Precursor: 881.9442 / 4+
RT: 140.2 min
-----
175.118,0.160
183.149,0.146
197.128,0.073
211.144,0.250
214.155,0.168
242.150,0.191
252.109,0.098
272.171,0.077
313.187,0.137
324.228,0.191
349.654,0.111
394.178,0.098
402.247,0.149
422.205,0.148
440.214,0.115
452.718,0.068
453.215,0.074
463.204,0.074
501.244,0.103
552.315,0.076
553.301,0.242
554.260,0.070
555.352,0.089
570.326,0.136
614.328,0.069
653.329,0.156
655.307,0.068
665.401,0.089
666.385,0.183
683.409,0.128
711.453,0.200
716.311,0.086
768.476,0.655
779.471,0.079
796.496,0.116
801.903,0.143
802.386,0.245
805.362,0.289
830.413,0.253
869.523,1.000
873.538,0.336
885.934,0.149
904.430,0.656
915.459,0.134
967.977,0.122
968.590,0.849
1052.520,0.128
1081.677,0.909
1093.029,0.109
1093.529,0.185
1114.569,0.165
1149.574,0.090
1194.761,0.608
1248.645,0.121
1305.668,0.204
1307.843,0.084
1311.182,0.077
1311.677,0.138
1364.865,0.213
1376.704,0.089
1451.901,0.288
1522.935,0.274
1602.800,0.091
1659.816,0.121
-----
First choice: HNPGGPSSAVPLLLSYFQGPEAGPVHLFTTYDR (confidence 0.99)
Modified residues: none
Calculated monoisotopic mass: 3523.7525 Da
Precursor error: -1.3 ppm
Matched intensity: 37%
Protein match: Retinol-binding protein 3 (RBP3, P10745)
Species: Homo sapiens
Measured neutral mass: 3523.748 Da
Assigned peaks:
-----
175.118,0.160 <y1>
183.149,0.146 <unknown>
197.128,0.073 <unknown>
211.144,0.250 <unknown>
214.155,0.168 <unknown>
242.150,0.191 <unknown>
252.109,0.098 <b2>
272.171,0.077 <unknown>
313.187,0.137 <unknown>
324.228,0.191 <PLL internal>
349.654,0.111 <unknown>
394.178,0.098 <b9-H2O++>
402.247,0.149 <unknown>
422.205,0.148 <unknown>
440.214,0.115 <unknown>
452.718,0.068 <b10++>
453.215,0.074 <y3>
463.204,0.074 <b5>
501.244,0.103 <b11++>
552.315,0.076 <unknown>
553.301,0.242 <unknown>
554.260,0.070 <y4>
555.352,0.089 <unknown>
570.326,0.136 <unknown>
614.328,0.069 <b13++>
653.329,0.156 <y11++>
655.307,0.068 <y5>
665.401,0.089 <unknown>
666.385,0.183 <unknown>
683.409,0.128 <unknown>
711.453,0.200 <unknown>
716.311,0.086 <b8-H2O>
768.476,0.655 <unknown>
779.471,0.079 <unknown>
796.496,0.116 <unknown>
801.903,0.143 <y14++>
802.386,0.245 <y6>
805.362,0.289 <b9>
830.413,0.253 <y15++>
869.523,1.000 <unknown>
873.538,0.336 <unknown>
885.934,0.149 <y16-NH3++>
904.430,0.656 <b10>
915.459,0.134 <y7>
967.977,0.122 <y17++>
968.590,0.849 <unknown>
1052.520,0.128 <y8>
1081.677,0.909 <unknown>
1093.029,0.109 <y19++>
1093.529,0.185 <y19++ isotope>
1114.569,0.165 <b12>
1149.574,0.090 <y20++>
1194.761,0.608 <unknown>
1248.645,0.121 <y10>
1305.668,0.204 <y11>
1307.843,0.084 <unknown>
1311.182,0.077 <y23++>
1311.677,0.138 <y23++ isotope>
1364.865,0.213 <unknown>
1376.704,0.089 <y12>
1451.901,0.288 <unknown>
1522.935,0.274 <unknown>
1602.800,0.091 <y14>
1659.816,0.121 <y15>
-----

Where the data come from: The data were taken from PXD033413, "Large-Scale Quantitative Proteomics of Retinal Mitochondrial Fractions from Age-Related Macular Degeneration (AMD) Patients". The sample is from Homo sapiens. Conditions of this sample: material: retinal pigment epithelium, organelle-enriched fraction; clinical group: no AMD (Minnesota Grading System stage 1). The proteins were cleaved with trypsin. The data come from Orbitrap Fusion Lumos.